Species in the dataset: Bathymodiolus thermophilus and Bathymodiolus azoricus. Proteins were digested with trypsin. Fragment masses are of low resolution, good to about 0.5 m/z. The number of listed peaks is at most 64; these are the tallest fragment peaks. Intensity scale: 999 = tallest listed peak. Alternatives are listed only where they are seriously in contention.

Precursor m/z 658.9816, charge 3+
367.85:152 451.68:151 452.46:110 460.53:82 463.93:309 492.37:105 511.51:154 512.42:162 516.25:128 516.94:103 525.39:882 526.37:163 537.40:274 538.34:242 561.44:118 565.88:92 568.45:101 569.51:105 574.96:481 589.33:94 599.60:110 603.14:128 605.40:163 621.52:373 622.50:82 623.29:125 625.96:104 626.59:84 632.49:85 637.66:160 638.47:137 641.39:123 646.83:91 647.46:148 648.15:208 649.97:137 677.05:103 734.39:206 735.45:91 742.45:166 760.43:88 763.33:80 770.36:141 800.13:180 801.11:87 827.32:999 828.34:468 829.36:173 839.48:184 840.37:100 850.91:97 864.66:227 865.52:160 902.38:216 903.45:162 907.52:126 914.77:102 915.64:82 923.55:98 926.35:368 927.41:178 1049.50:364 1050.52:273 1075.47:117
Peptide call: PTIGHLDPAFVGM[+15.9949]MDETK, strong or PTIGHLDPAFVGMM[+15.9949]DETK, very weak
Positional isomers that this scan does not fully resolve.
Chemical formula: C86H135N21O28S2 | Theoretical neutral mass: 1973.9227 Da | Precursor error: +0.1 ppm | Matched intensity: 56% | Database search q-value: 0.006 | Neutral mass: 1973.923 Da
Peak assignments for the leading candidate: b7++ 367.85, b9++ 451.68, y8++ 463.93, b10++ 525.39, y9++ 537.40, b11++ 574.96, y11++ 621.52, y5 623.29, b13++ 677.05, b7 734.39, b14++ 742.45, y6 770.36, b15++ 800.13, y7 827.32, y7 iso1 828.34, b16++ 864.66, b9 902.38, y8 926.35, y8 iso1 927.41, b10 1049.50, b10 iso1 1050.52